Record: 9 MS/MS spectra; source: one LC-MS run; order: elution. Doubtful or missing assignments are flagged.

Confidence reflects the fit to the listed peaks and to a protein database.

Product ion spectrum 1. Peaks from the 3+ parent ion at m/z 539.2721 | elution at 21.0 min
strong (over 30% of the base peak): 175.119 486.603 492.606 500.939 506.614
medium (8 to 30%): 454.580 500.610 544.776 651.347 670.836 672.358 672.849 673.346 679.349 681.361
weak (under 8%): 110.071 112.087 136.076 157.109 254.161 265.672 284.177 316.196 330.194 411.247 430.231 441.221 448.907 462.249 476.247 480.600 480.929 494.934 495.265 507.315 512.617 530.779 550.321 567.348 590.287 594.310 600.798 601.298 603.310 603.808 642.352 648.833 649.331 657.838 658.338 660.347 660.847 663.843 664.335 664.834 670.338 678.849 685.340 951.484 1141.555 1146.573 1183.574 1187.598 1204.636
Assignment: (tmtpro)-S(ph)REYEHVRR [secure]
Mods: a TMTpro tag on the N-terminus and phosphorylation on S1
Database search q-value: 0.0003
Protein: Serine/threonine-protein kinase 10 (Stk10, O55098)
Taxon: Mus musculus
Peak labels:
110.071: imm H
112.087: imm R-NH3
136.076: imm Y
157.109: y1-H2O
175.119: y1
265.672: b2-H3PO4²⁺
284.177: y4²⁺
330.194: b3-H3PO4²⁺
430.231: y6²⁺
476.247: b5-H3PO4²⁺
506.614: prec-H3PO4³⁺
544.776: b6-H3PO4²⁺
550.321: y4-NH3
567.348: y4
594.310: b7-H3PO4²⁺
672.358: b8-H3PO4²⁺
951.484: b5-H3PO4
1187.598: b7-H3PO4

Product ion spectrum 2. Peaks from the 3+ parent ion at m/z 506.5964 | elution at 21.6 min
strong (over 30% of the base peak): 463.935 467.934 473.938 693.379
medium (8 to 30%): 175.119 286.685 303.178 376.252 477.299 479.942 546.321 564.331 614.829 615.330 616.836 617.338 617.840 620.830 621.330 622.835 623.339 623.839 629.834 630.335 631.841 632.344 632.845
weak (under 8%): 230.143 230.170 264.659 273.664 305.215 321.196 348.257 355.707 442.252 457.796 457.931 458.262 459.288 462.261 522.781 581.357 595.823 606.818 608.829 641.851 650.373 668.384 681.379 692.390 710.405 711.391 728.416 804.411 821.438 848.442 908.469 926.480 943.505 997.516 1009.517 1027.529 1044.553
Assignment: (tmtpro)-ATSQSS(ph)IRQR [probable]; else (tmtpro)-ATSQS(ph)SIRQR [outside chance]
The fragments leave the site open.
Mods: a TMTpro tag on the N-terminus and phosphorylation on S6
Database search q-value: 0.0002
Protein: Thioredoxin-related transmembrane protein 1 (Tmx1, Q8VBT0)
Taxon: Mus musculus
Peak labels, taking the likeliest candidate:
175.119: y1
230.143: y3²⁺
286.685: y4²⁺
303.178: y2
305.215: whole tag
321.196: y5-H3PO4²⁺
348.257: a1
376.252: b1
442.252: y3-NH3
459.288: b2-H2O
473.938: prec-H3PO4³⁺
477.299: b2
522.781: y9-H3PO4²⁺
546.321: b3-H2O
564.331: b3
692.390: b4
728.416: y6-H3PO4
848.442: b6-H3PO4
943.505: y8-H3PO4
1044.553: y9-H3PO4

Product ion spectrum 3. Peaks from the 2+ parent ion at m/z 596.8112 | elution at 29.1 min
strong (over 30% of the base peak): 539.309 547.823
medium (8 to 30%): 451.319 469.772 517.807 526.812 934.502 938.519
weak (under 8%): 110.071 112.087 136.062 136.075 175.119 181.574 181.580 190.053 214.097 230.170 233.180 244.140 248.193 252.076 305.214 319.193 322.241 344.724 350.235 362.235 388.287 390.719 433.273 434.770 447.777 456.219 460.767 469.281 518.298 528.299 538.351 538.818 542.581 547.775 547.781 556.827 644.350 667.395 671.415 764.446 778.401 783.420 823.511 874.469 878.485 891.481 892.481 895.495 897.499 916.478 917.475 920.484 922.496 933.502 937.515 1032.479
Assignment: (tmtpro)-GIGRYS(ph)R [probable]
Mods: a TMTpro tag on the N-terminus and phosphorylation on S6
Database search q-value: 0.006
Protein: Large ribosomal subunit protein eL6 (Rpl6, P47911)
Taxon: Mus musculus
Peak labels:
112.087: imm R-NH3
136.075: imm Y
175.119: y1
244.140: y2-H3PO4
305.214: whole tag
344.724: b4²⁺
362.235: b1
460.767: b6-H3PO4²⁺
547.823: prec-H3PO4²⁺
671.415: b4-NH3

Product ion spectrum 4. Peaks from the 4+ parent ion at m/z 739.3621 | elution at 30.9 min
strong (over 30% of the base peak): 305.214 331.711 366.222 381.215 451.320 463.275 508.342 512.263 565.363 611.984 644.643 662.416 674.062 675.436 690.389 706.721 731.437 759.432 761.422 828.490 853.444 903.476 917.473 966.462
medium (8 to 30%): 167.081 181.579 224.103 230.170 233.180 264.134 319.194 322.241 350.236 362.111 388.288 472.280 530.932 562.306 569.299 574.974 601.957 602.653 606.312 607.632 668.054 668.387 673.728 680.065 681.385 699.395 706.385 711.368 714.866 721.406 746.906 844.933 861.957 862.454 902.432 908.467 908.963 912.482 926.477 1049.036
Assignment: (tmtpro)-NRADHRS(ph)SPNVANQPPS(ph)PGGK(tmtpro) [uncertain]; else (tmtpro)-NRADHRSS(ph)PNVANQPPS(ph)PGGK(tmtpro) [uncertain]
The fragments leave the site open.
Protein: Afadin (Afdn, Q9QZQ1)
Taxon: Mus musculus
Peak labels, taking the likeliest candidate:
305.214: whole tag
331.711: y4²⁺
362.111: internal-PPS(ph)
366.222: y5-H3PO4²⁺
381.215: b4²⁺
451.320: y1
463.275: y7-H3PO4²⁺
508.342: y2
512.263: y7²⁺
562.306: b7-H3PO4²⁺
565.363: y3
601.957: b13³⁺
644.643: b14³⁺
662.416: y4
711.368: b10-H3PO4²⁺
714.866: prec-H3PO4⁴⁺
731.437: y5-H3PO4
761.422: b4
828.490: y6-H3PO4
853.444: b13-H3PO4²⁺
902.432: b13²⁺
917.473: b14-H3PO4²⁺
966.462: b14²⁺

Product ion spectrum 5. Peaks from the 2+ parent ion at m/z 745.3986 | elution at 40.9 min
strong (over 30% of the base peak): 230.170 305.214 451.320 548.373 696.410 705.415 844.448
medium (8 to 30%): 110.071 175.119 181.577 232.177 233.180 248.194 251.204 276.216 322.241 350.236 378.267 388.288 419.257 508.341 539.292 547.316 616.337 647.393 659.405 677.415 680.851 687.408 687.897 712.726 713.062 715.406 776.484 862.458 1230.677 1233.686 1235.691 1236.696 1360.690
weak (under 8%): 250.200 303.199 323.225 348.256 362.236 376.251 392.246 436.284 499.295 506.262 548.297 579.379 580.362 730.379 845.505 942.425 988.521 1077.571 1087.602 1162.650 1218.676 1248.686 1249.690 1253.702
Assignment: (tmtpro)-NQS(ph)VEPK(tmtpro) [secure]
Mods: a TMTpro tag on the N-terminus, phosphorylation on S3 and a TMTpro tag on K7
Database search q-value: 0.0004
Protein: Zinc finger MYND domain-containing protein 11 (Zmynd11, Q8R5C8)
Taxon: Mus musculus
Peak labels:
305.214: whole tag
419.257: b1
451.320: y1
547.316: b2
548.373: y2
616.337: b3-H3PO4
659.405: y3-H2O
677.415: y3
696.410: prec-H3PO4²⁺
715.406: b4-H3PO4
776.484: y4
844.448: b5-H3PO4
845.505: y5-H3PO4
942.425: b5

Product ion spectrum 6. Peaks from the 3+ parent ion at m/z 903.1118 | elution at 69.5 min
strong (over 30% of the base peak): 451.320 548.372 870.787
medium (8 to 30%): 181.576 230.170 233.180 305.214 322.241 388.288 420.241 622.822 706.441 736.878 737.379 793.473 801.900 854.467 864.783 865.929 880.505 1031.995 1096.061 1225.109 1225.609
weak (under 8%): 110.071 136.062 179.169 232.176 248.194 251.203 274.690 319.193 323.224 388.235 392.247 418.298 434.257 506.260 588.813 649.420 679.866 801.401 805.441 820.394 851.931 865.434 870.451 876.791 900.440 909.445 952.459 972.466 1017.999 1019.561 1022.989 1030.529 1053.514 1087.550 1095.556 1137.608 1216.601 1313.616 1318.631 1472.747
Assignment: (tmtpro)-DC(cam)RTPLGAS(ph)LDEQSSGTPK(tmtpro) [secure]
Mods: a TMTpro tag on the N-terminus, carbamidomethylation on C2, phosphorylation on S9 and a TMTpro tag on K19
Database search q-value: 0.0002
Protein: Protein ITPRID2 (Itprid2, Q922B9)
Taxon: Mus musculus
Peak labels:
274.690: y2²⁺
305.214: whole tag
388.235: y5-H2O²⁺
392.247: a1
420.241: b1
451.320: y1
548.372: y2
622.822: b9-H3PO4²⁺
649.420: y3
706.441: y4
736.878: b11-H3PO4²⁺
737.379: b11-H3PO4²⁺ iso1
793.473: y5
801.401: b12-H3PO4²⁺
801.900: b12-H3PO4²⁺ iso1
820.394: b4-NH3
865.434: b13-H3PO4²⁺
865.929: b13-H3PO4²⁺ iso1
870.451: prec-H3PO4³⁺
880.505: y6
952.459: b15-H3PO4²⁺
1030.529: b6-NH3
1087.550: b7-NH3
1095.556: y18-H3PO4²⁺
1096.061: y18-H3PO4²⁺ iso1
1137.608: y8
1472.747: b11-H3PO4

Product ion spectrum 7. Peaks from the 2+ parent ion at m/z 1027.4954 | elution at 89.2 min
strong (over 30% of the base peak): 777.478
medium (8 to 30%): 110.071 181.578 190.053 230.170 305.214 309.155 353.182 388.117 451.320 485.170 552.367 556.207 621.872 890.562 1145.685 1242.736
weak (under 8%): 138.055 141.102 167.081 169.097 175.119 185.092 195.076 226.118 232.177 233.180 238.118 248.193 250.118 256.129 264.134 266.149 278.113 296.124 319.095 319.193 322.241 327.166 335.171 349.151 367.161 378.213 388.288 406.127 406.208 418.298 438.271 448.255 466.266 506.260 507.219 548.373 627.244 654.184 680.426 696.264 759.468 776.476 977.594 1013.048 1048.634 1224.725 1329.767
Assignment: (ac)-M(ox)ES(ph)PAASPPASLPQTK(tmtpro) [secure]
Mods: acetylation on the N-terminus, oxidation on M1, phosphorylation on S3 and a TMTpro tag on K16
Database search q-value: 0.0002
Protein: Dual specificity mitogen-activated protein kinase kinase 3 (Map2k3, O09110)
Taxon: Mus musculus
Peak labels:
141.102: internal-PA-CO
167.081: internal-SP-H2O
169.097: internal-PA
185.092: internal-SP
190.053: b1
226.118: internal-PQ
238.118: internal-ASP-H2O
256.129: internal-ASP
266.149: internal-PPA
305.214: whole tag
309.155: internal-PQT-H2O
319.095: b2
327.166: internal-PQT
353.182: internal-ASPP
388.117: b3-H3PO4
451.320: y1
466.266: internal-PPASL
485.170: b4-H3PO4
552.367: y2
556.207: b5-H3PO4
621.872: y9²⁺
627.244: b6-H3PO4
654.184: b5
680.426: y3
759.468: y4-H2O
777.478: y4
890.562: y5
977.594: y6
1048.634: y7
1145.685: y8
1224.725: y9-H2O
1242.736: y9
1329.767: y10

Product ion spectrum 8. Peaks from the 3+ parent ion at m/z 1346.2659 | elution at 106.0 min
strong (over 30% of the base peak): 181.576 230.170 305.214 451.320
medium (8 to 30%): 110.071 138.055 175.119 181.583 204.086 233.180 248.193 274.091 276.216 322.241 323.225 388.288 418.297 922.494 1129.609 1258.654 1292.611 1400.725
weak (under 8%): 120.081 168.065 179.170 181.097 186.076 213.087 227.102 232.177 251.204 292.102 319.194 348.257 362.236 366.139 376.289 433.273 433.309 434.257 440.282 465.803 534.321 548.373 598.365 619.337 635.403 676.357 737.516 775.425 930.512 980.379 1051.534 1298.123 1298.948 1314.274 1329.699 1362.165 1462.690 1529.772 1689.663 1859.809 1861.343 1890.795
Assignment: (tmtpro)-GVNFAEEPM(ox)RSDS(ph)ENGEEEEAAEAGAFNAPVINR [uncertain]; else (tmtpro)-GVNFAEEPM(ox)RS(ph)DSENGEEEEAAEAGAFNAPVINR [uncertain]
The fragments leave the site open.
Protein: cAMP-dependent protein kinase type II-beta regulatory subunit (Prkar2b, P31324)
Taxon: Mus musculus
Peak labels, taking the likeliest candidate:
120.081: imm F
175.119: y1
305.214: whole tag
362.236: b1
433.309: a2
598.365: y5
922.494: b6
930.512: y8
1051.534: b7
1129.609: y11
1258.654: y12
1329.699: y13
1400.725: y14
1529.772: y15

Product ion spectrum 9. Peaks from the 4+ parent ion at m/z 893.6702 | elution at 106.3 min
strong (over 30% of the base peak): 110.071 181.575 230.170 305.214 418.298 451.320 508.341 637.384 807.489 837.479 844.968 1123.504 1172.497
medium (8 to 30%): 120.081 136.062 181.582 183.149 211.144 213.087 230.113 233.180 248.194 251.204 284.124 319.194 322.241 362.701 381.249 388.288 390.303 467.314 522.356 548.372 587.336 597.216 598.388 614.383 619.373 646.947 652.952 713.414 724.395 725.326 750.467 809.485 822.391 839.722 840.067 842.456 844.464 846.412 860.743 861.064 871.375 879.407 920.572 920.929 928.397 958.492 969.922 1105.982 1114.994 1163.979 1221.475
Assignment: (tmtpro)-LSRHGS(ph)GADS(ph)DYENTQSGDPLLGLEGK(tmtpro) [uncertain]; else (tmtpro)-LS(ph)RHGS(ph)GADSDYENTQSGDPLLGLEGK(tmtpro) [outside chance]; else (tmtpro)-LS(ph)RHGSGADS(ph)DYENTQSGDPLLGLEGK(tmtpro) [outside chance]
The fragments leave the site open.
Protein: ARF GTPase-activating protein GIT1 (Git1, Q68FF6)
Taxon: Mus musculus
Peak labels, taking the likeliest candidate:
110.071: imm H
305.214: whole tag
319.194: y3²⁺
381.249: internal-PLLG
390.303: a1
418.298: b1
451.320: y1
508.341: y2
619.373: y3-H2O
637.384: y3
725.326: b11-H3PO4²⁺
750.467: y4
807.489: y5
871.375: b13-H3PO4²⁺
920.572: y6
928.397: b14-H3PO4²⁺
1172.497: b19-H3PO4²⁺
1221.475: b19²⁺

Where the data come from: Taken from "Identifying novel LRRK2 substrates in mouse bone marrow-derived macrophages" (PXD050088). Taxonomy: Mus musculus. Recorded for this sample: material: bone marrow-derived macrophages. Enzyme used for proteolysis: trypsin. Precursors were fragmented using HCD; instrument: Orbitrap Eclipse.